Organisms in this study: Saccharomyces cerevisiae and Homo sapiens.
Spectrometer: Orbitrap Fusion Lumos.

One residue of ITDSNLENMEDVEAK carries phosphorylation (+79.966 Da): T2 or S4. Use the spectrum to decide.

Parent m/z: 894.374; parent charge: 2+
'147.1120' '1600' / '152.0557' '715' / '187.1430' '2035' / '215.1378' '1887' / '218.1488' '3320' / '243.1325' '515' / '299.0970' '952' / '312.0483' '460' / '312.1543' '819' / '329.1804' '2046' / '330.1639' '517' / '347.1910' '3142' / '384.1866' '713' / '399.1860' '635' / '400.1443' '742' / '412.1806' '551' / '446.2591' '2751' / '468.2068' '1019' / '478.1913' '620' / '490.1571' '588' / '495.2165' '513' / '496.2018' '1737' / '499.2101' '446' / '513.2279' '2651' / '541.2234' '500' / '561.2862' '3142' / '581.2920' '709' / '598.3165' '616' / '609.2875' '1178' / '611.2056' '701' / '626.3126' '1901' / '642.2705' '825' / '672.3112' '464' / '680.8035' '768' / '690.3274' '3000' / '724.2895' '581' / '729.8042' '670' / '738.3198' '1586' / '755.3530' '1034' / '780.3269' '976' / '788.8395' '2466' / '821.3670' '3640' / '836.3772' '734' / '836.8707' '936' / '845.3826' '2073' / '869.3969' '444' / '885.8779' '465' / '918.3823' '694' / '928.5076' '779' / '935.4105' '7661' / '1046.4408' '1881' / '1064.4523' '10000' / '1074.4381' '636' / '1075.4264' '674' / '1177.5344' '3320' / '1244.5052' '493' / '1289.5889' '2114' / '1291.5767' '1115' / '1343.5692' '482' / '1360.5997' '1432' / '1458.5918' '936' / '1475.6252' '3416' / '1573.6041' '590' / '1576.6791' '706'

S4 carries the modification: ITDS(ph)NLENMEDVEAK. What is seen for b2 at 215.1378 and y13 at 1573.6041 fits S4 and does not fit T2.

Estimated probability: 99%
Fragment assignments: 1064.4523 is y9 | 935.4105 is y8 | 821.3670 is y7 | 1475.6252 is y13-H3PO4 | 218.1488 is y2 | 1177.5344 is y10 | 347.1910 is y3 | 561.2862 is y5 | 690.3274 is y6 | 446.2591 is y4 | 513.2279 is b5-H3PO4 | 788.8395 is y14-H3PO4^2 | 845.3826 is precursor-H3PO4^2 | 329.1804 is y3-H2O | 187.1430 is a2 | 626.3126 is b6-H3PO4 | 215.1378 is b2 | 1046.4408 is y9-H2O | 147.1120 is y1 | 738.3198 is y13-H3PO4^2 | 1360.5997 is y12-H3PO4 | 1291.5767 is y11 | 755.3530 is b7-H3PO4 | 468.2068 is y8^2 | 312.1543 is b3-H2O | 680.8035 is y12-H3PO4^2 | 1576.6791 is y14-H3PO4 | 611.2056 is b5 | 918.3823 is y8-NH3 | 399.1860 is b4-H3PO4 | 1573.6041 is y13 | 490.1571 is internal NMED | 724.2895 is b6 | 330.1639 is b3 | 243.1325 is internal LE | 1244.5052 is b11-H3PO4 | 1343.5692 is b12-H3PO4 | 672.3112 is y6-H2O | 869.3969 is b8-H3PO4